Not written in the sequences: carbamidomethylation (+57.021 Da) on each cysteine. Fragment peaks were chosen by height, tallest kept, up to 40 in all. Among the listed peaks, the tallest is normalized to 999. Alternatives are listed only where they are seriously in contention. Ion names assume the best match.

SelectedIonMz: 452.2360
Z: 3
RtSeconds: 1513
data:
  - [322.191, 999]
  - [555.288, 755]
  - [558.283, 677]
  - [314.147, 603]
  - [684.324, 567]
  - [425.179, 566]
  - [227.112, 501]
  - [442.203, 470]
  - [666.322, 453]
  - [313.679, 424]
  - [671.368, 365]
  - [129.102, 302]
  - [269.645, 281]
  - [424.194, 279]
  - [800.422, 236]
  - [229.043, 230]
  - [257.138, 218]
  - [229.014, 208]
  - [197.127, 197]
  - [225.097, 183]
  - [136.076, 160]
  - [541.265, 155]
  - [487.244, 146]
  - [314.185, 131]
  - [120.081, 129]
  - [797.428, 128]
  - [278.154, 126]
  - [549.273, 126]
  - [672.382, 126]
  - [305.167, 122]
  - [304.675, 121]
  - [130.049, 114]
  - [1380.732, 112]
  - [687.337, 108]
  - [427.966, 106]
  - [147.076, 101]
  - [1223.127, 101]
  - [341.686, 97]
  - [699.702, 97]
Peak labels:
227.112,y2 +HA
314.147,y3 +S
442.203,y4 +Q
555.288,y5 +L
684.324,y6 +E
797.428,y7 +L
129.102,b2^2 +KK
487.244,b4 +DD
558.283,b5 +A
671.368,b6 +L
800.422,b7 +E
424.194,y4-H2O
425.179,y4-NH3
666.322,y6-H2O
541.265,b5-NH3
225.097,int SH
Potential peptides:
* KKDDALELQSHA (prob. 0.99)
PTMs: none | Monoisotopic mass: 1353.6888 Da | Error: -2.0 ppm | Explained intensity: 59% | Cleavages seen: 8 of 11 | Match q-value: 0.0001 | Source protein: A-kinase anchor protein 12 (AKAP12, Q02952) | Protein positions: 1315-1326 | Organism: Homo sapiens | Neutral mass: 1353.686 Da

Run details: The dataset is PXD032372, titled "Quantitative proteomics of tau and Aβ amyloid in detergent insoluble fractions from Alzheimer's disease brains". Biological source: Homo sapiens. Experimental condition: material: frontal cortex; clinical group: Alzheimer's disease. Protein cleavage by Lys-N. Which instrument and fragmentation? Orbitrap Eclipse and HCD.